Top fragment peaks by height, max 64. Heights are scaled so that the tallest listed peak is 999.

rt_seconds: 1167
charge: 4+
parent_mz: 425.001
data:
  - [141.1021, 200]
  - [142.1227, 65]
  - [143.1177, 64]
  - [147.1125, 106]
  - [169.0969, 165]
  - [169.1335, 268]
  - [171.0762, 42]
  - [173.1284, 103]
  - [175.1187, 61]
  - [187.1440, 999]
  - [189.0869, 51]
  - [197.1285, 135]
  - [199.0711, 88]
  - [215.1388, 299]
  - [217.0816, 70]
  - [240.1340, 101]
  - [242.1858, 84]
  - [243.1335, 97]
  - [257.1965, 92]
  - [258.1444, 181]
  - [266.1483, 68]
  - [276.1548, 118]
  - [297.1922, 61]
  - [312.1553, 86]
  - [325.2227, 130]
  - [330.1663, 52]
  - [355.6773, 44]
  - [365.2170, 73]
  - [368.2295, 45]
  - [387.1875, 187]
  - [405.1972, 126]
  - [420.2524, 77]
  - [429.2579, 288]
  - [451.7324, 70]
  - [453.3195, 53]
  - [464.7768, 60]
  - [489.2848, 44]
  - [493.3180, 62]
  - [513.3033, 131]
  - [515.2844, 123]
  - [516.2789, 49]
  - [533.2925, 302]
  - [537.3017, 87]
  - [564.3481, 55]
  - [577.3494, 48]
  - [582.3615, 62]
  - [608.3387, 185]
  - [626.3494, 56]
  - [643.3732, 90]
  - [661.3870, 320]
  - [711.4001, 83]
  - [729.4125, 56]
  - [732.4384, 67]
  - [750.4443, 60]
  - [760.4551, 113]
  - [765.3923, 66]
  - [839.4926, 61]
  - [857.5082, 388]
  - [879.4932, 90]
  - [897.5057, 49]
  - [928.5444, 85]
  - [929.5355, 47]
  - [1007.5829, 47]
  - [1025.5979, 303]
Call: TLESLKPAPVKKEEK, 99%
Mods: none | Molecular formula: C76H133N19O24 | Share of listed intensity explained: 77% | Bond coverage: 11 of 14 | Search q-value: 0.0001 | Protein: PH domain-containing protein (MMYC01_201782, A0A175VVQ1) | Position in protein: 230-244 | Protein's organism: Madurella mycetomatis | Neutral mass: 1695.975 Da | Residues whose order the peaks leave open: T1-L2, E3-L5
Matched peaks: int. PA-28 (141.1021); y1 (147.1125); int. PA (169.0969); a2 (187.1440); int. ES-28 (189.0869); b2-18 (197.1285); int. ES-18 (199.0711); b2 (215.1388); int. ES (217.0816); int. LK (242.1858); int. LE (243.1335); int. KK (257.1965); y2-18 (258.1444); int. PAP (266.1483); y2 (276.1548); int. KPA (297.1922); int. LES-18 (312.1553); int. PVK (325.2227); int. LES (330.1663); int. PAPV (365.2170); y3-18 (387.1875); y3 (405.1972); y7-18^2 (420.2524); y7^2 (429.2579); int. PVKK (453.3195); y8^2 (464.7768); y9^2 (513.3033); y4-18 (515.2844); y4 (533.2925); y10^2 (577.3494); int. PVKKE (582.3615); y5-18 (643.3732); y5 (661.3870); int. PVKKEE (711.4001); y6 (760.4551); y7-18 (839.4926); y7 (857.5082); y8 (928.5444); y9-18 (1007.5829); y9 (1025.5979)

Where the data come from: Material from Madurella mycetomatis was analysed. Enzyme: trypsin. Measured on Q Exactive (HCD).